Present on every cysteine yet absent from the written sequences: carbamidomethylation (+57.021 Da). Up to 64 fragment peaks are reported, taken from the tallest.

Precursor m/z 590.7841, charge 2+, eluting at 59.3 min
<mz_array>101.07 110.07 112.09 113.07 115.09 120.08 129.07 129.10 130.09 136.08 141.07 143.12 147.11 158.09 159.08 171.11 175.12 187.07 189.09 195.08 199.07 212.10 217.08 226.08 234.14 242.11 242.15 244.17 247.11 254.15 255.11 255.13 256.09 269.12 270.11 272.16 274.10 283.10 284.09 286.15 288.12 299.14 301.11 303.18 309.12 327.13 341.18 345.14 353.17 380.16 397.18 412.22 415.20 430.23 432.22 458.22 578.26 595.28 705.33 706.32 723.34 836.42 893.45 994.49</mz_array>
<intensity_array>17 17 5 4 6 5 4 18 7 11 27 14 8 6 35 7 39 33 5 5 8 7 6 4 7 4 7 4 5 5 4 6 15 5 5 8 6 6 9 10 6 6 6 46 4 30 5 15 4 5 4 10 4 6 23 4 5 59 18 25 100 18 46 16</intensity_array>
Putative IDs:
1) ADTGIQYEQR (prob. 0.99)
Chemical formula: C49H77N15O19; Calculated mass: 1179.5520 Da; Precursor error: +1.4 ppm; Matched intensity: 74%; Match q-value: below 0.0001; From protein: D-amino acid dehydrogenase (dadA, Q7WI07); Order taken from the database: A1-D2
Ions assigned: Imm-Q at 101.07, Imm-R-NH3 at 112.09, Imm-Y at 136.08, internal GI-CO at 143.12, y(1)-NH3 at 158.09, a(2) at 159.08, internal GI at 171.11, y(1) at 175.12, b(2) at 187.07, internal DT-CO at 189.09, internal DT-H2O at 199.07, internal DT at 217.08, internal IQ at 242.15, internal TGI-H2O at 254.15, b(3)-H2O at 270.11, internal TGI at 272.16, y(2)-NH3 at 286.15, b(3) at 288.12, y(2) at 303.18, b(4)-H2O at 327.13, b(4) at 345.14, y(5)-H2O^2 at 353.17, y(3)-NH3 at 415.20, a(5) at 430.23, y(3) at 432.22, b(5) at 458.22, y(4)-NH3 at 578.26, y(4) at 595.28, y(5)-H2O at 705.33, y(5)-NH3 at 706.32, y(5) at 723.34, y(6) at 836.42, y(7) at 893.45, y(8) at 994.49

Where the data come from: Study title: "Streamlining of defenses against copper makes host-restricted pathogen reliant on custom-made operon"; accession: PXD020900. Derived from Bordetella bronchiseptica. Sample conditions: material: cells; medium: Stainer-Scholte medium. Digested with trypsin. Analysis was carried out on Q Exactive.